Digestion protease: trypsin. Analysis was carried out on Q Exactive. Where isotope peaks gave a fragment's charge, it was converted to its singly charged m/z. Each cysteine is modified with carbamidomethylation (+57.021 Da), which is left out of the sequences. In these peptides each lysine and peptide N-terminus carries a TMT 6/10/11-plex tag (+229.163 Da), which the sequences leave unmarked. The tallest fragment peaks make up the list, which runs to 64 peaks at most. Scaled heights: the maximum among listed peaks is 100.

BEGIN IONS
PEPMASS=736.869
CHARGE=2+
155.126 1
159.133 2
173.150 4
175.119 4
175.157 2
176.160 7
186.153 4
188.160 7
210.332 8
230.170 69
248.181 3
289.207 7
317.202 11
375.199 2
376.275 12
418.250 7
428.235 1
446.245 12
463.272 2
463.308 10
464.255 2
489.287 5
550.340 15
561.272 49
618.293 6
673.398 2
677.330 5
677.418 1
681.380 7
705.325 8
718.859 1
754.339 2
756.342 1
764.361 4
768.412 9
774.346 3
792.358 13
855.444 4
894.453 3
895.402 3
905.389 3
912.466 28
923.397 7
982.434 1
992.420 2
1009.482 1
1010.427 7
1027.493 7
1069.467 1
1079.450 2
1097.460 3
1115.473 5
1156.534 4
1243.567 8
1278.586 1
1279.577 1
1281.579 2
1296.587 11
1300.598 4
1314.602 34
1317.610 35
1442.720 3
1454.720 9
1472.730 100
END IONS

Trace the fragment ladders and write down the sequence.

Neutral precursor mass: 1471.723 Da, from m/z 736.869 at charge 2+.

In the y series, reading runs from the C-terminus and begins at water plus a proton (19.018):
y1 376.275: +357.257 = K(+229.16)
y2 463.308: +87.033 = S
y3 550.340: +87.032 = S
y4 681.380: +131.040 = M
y5 768.412: +87.032 = S
y6 855.444: +87.032 = S
y7 912.466: +57.022 = G
y8 1027.493: +115.027 = D
y9 1156.534: +129.041 = E
Subtracting the last y ion from MH+: 316.20 = S with the terminal +229.16

b series, N-terminal end first, starting from the mass of a proton (1.007):
b1 317.202: +316.195 = S with the terminal +229.16
b2 446.245: +129.043 = E
b3 561.272: +115.027 = D
b4 618.293: +57.021 = G
b5 705.325: +87.032 = S
b6 792.358: +87.033 = S
b7 923.397: +131.039 = M
b8 1010.427: +87.030 = S
b9 1097.460: +87.033 = S
Final b -> MH+ less water: 357.26 = K(+229.16)

The peptide in the match is SEDGSSMSSK, at 1471.723 Da by calculation.

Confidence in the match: 99%
Assigned peaks: 376.275 -> y1 +K | 463.308 -> y2 +S | 550.340 -> y3 +S | 681.380 -> y4 +M | 768.412 -> y5 +S | 855.444 -> y6 +S | 912.466 -> y7 +G | 1027.493 -> y8 +D | 1156.534 -> y9 +E | 317.202 -> b1 +S | 446.245 -> b2 +E | 561.272 -> b3 +D | 618.293 -> b4 +G | 705.325 -> b5 +S | 792.358 -> b6 +S | 923.397 -> b7 +M | 1010.427 -> b8 +S | 1097.460 -> b9 +S | 894.453 -> y7-H2O | 1009.482 -> y8-H2O | 428.235 -> b2-H2O | 774.346 -> b6-H2O | 905.389 -> b7-H2O | 992.420 -> b8-H2O | 1079.450 -> b9-H2O | 289.207 -> a1 | 418.250 -> a2 | 677.330 -> a5 | 764.361 -> a6 | 895.402 -> a7 | 982.434 -> a8 | 1069.467 -> a9 | 1472.730 -> parent | 230.170 -> tag ion